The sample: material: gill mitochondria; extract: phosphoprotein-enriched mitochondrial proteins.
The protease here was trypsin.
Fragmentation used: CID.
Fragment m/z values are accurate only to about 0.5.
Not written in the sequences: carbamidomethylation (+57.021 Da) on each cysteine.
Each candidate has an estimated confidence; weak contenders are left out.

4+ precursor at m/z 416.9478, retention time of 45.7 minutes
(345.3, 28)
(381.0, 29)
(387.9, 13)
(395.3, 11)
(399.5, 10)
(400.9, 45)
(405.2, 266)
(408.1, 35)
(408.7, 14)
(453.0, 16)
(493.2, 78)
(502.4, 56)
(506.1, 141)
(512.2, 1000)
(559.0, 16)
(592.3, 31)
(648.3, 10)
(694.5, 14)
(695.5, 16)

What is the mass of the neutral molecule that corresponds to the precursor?
Using (m/z − 1.00728) × 4, the mass is 1663.762 Da.

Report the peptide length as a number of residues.
14 residues.

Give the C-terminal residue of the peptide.
K = lysine.

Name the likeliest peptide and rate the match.
MGSNDREDVTHLYK [99%]

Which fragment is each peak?
381.0 is y6^2; 493.2 is y12^3; 512.2 is y13^3; 405.2 is y3-H2O; 506.1 is y13-H2O^3

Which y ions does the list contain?
y6, y12 and y13.

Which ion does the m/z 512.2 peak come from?
Peak at m/z 512.2, assigned y13^3: the last 13 residues (GSNDREDVTHLYK), charge 3+.